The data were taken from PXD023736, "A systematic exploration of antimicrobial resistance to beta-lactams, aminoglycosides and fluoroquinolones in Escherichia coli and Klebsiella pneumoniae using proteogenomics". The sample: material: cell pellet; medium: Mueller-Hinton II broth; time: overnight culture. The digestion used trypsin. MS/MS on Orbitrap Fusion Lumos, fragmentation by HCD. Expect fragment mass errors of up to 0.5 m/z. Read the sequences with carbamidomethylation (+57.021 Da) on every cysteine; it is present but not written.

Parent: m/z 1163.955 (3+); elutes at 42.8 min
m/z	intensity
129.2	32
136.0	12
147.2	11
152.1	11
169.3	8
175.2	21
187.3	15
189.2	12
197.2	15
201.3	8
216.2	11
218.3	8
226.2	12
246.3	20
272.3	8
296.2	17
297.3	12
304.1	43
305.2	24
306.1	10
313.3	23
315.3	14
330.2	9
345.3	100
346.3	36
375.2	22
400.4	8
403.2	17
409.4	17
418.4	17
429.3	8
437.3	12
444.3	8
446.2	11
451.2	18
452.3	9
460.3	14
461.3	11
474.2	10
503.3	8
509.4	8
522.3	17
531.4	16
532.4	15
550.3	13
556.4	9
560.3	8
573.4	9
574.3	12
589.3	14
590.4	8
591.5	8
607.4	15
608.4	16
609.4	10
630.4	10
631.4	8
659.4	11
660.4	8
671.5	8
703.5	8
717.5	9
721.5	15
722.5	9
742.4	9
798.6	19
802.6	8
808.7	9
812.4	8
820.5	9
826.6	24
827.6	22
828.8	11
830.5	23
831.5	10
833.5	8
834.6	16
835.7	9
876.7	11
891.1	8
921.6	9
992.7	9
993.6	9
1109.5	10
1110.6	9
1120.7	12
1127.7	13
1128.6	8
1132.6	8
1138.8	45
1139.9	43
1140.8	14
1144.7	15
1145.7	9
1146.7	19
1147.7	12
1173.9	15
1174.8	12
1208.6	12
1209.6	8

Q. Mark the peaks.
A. 129.2 [y1-H2O] | 136.0 [imm Y] | 147.2 [y1] | 189.2 [b2] | 201.3 [y2-NH3] | 218.3 [y2] | 304.1 [b3] | 305.2 [y3] | 375.2 [a4] | 400.4 [y4-H2O] | 403.2 [b4] | 418.4 [y4] | 446.2 [a5] | 474.2 [b5] | 531.4 [y5] | 589.3 [b6] | 630.4 [y6] | 812.4 [b8-H2O] | 826.6 [y8] | 830.5 [b8] | 831.5 [b8 M+1] | 1120.7 [y11-H2O] | 1138.8 [y11] | 1144.7 [b11] | 1145.7 [b11 M+1] | 1173.9 [y22++]

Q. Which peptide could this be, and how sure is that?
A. GMDVADKISQVPTHDVGPYQNVPSKPVVILSAK 99%

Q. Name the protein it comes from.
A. Peptidyl-prolyl cis-trans isomerase A (ppiA, P0AFL5), residues 155 to 187.

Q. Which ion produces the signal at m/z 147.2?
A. mz=147.2; ion=y1; description=the last residue (K), charge 1+

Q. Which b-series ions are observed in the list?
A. b2, b3, b4, b5, b6, b8 and b11.